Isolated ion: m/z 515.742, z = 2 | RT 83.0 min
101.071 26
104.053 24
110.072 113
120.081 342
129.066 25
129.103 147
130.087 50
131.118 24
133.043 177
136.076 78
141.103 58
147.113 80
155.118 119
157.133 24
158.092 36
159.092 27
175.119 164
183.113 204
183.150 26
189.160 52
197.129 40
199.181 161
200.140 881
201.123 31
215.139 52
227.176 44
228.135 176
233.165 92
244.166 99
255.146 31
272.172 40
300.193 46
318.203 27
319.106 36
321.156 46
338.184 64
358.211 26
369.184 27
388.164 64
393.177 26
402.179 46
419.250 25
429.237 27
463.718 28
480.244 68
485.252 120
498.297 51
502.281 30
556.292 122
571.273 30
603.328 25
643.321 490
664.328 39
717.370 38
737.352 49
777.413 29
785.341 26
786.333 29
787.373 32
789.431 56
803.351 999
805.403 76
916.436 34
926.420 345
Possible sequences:
1. NLC[Carbamidomethyl]SAFYR [firm]
Molecular formula: C45H67N13O13S
Calculated monoisotopic mass: 1029.4702 Da
Matched intensity: 59%
Backbone bonds with an ion: 7 of 7
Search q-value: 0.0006
From protein: Glycine N-acyltransferase-like protein (LOC107049269, A0A8V0ZMR6)
Residues: 147-154
Residues whose order the peaks leave open: none
Annotated peaks: 120.081 Imm-F; 133.043 Imm-C(cam); 136.076 Imm-Y; 158.092 y1-17; 175.119 y1; 200.140 a2; 228.135 b2; 319.106 int. C[Carbamidomethyl]SA; 321.156 y2-17; 338.184 y2; 388.164 b3; 393.177 y6-18^2; 402.179 y6^2; 485.252 y3; 556.292 y4; 643.321 y5; 785.341 y6-18; 803.351 y6; 916.436 y7

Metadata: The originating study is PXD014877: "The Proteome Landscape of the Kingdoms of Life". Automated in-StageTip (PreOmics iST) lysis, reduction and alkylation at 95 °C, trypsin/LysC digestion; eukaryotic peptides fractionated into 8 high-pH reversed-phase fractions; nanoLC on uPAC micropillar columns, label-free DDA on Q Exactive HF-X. Sample conditions: organism: Gallus gallus; fraction: high-pH fraction 7. Enzyme used for proteolysis: trypsin. Fragmentation used: HCD.